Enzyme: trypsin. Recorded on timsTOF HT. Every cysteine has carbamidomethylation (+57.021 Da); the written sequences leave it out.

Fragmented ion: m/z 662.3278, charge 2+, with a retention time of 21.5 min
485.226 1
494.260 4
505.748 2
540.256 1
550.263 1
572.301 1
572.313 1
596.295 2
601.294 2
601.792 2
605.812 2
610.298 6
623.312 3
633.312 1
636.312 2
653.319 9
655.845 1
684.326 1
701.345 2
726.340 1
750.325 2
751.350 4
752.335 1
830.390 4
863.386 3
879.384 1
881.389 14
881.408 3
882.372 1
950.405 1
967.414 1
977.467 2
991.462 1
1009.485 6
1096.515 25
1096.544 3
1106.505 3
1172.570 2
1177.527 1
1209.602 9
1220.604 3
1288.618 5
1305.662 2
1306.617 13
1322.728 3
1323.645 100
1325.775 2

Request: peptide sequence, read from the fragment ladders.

A precursor at m/z 662.3278 with charge 2+ means a neutral mass of 1322.641 Da.

For the y series, read from the C-terminus and start from water plus a proton (19.018):
y 494.260: +475.242 = a gap, not read here
y 623.312: +129.052 = E
y 752.335: +129.023 = E
y 881.389: +129.054 = E
y 1009.485: +128.096 = K
y 1096.515: +87.030 = S
y 1209.602: +113.087 = L/I
Difference between MH+ and the last y ion: 114.05 = N

With a proton (1.007) as the starting point, the b ladder from the N-terminus reads:
b 572.301: +571.294 = a gap, not read here
b 701.345: +129.044 = E
b 830.390: +129.045 = E
b 977.467: +147.077 = F
b 1106.505: +129.038 = E
b 1177.527: +71.022 = A
Spacing between the final b ion and MH+ minus water: 128.11 = K

Peptide matched to the spectrum: NLSKEEEFEAK, computed mass 1322.635 Da. The mass differences alone cannot distinguish L from I.

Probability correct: 0.99
What each peak is: y4 = 494.260; y5 = 623.312; y6 = 752.335; y7 = 881.389; y8 = 1009.485; y9 = 1096.515; y10 = 1209.602; b5 = 572.301; b6 = 701.345; b7 = 830.390; b8 = 977.467; b9 = 1106.505; b10 = 1177.527; y7-H2O = 863.386; y8-H2O = 991.462; y9-NH3^2 = 540.256; y10-H2O^2 = 596.295; b6-NH3 = 684.326; precursor-H2O^2 = 653.319; precursor = 1323.645